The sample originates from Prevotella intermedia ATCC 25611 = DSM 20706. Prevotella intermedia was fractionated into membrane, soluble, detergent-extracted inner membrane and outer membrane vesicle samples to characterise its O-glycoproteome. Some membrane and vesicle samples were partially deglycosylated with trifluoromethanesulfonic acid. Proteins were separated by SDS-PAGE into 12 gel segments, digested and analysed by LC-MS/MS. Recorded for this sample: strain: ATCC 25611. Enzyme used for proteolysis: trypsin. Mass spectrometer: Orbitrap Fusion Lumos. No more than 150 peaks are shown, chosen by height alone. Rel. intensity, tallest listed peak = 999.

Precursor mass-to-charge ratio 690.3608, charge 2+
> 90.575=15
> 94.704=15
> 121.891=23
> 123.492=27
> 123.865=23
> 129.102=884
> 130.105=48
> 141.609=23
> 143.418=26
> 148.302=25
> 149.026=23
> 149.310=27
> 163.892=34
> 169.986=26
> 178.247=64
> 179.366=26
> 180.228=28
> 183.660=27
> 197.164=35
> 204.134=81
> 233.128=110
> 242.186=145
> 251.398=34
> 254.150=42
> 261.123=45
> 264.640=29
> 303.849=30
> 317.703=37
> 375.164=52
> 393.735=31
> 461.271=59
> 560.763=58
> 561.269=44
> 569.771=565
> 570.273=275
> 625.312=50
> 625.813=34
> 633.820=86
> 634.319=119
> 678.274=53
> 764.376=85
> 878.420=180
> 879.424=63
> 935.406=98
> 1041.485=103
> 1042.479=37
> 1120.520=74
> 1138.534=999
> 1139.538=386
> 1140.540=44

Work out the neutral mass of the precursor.
1378.707 Da, i.e. (m/z − 1.00728) × 2.

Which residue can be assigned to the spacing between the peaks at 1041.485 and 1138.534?
A difference of 97.049 is observed; it matches proline (P), residue mass 97.053.

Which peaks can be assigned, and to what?
204.13 y2 +GK, 461.27 y4 +EK, 764.38 y7 +STD, 878.42 y8 +N, 1041.49 y9 +Y, 1138.53 y10 +P, 569.77 y10^2+, 633.82 y11^2+ +K, 242.19 b2 +IK, 129.10 y1-H2O, 1120.52 y10-H2O, 560.76 y10-H2O^2+, 625.31 y11-NH3^2+, 233.13 internal-PY-CO, 261.12 internal-PY, 375.16 internal-PYN, 678.27 internal-PYNSTD, 130.11 y1-H2O isotope, 561.27 y10-H2O^2+ isotope, 570.27 y10^2+ isotope, 625.81 y11-NH3^2+ isotope, 634.32 y11^2+ isotope, 879.42 y8 isotope, 1042.48 y9 isotope, 1139.54 y10 isotope, 1140.54 y10 2nd isotope

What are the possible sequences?
IKPYNSTDEKGK
Posterior probability: 0.99

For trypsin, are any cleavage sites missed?
1, namely after K10.

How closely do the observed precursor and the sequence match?
The calculated m/z comes out at 690.3619, for an error of -1.6 ppm.

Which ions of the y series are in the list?
y2, y4, y7, y8, y9, y10 and y11.